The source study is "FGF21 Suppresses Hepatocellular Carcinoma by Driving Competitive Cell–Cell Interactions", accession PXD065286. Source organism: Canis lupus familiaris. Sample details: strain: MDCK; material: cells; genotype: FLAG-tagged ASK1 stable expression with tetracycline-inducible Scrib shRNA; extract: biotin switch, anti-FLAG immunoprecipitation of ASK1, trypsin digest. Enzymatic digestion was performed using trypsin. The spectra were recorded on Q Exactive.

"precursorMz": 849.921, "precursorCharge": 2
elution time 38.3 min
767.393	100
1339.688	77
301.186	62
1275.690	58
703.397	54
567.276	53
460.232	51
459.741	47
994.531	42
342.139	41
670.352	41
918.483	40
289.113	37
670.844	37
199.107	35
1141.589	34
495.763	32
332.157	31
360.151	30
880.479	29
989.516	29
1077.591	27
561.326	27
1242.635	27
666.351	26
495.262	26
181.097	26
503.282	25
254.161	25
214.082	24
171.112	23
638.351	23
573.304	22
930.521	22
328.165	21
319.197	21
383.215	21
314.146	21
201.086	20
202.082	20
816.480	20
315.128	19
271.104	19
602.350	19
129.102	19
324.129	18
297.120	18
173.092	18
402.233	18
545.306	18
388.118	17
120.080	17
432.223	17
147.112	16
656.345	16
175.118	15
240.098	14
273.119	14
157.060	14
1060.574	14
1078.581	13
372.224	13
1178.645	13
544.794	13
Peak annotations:
147.112 y1
319.197 y3
567.276 y5
666.351 y6
767.393 y7
880.479 y8
994.531 y9
1141.589 y10
1242.635 y11
1339.688 y12
670.352 y12++
289.113 b4
360.151 b5
129.102 y1-H2O
301.186 y3-H2O
402.233 y4-CH4SO
503.282 y5-CH4SO
602.350 y6-CH4SO
703.397 y7-CH4SO
816.480 y8-CH4SO
432.223 y8-NH3++
930.521 y9-CH4SO
1077.591 y10-CH4SO
1178.645 y11-CH4SO
1275.690 y12-CH4SO
638.351 y12-CH4SO++
157.060 b2-H2O
214.082 b3-H2O
271.104 b4-H2O
342.139 b5-H2O
332.157 a5
171.112 int PT-CO
173.092 int TA
181.097 int PT-H2O
199.107 int PT
202.082 int SGG
273.119 int SGGA
573.304 int PTFNI
120.080 imm F
Ranking:
1. SSGGAPTFNITVTM[+15.9949]TAK [near certain]
PTMs: oxidation on M14
Explained intensity: 67%
Cleavages seen: 11 of 16
Organism: Canis lupus
Measured neutral mass: 1697.827 Da
Order taken from the database: S1-G4, T13-M14, T15-A16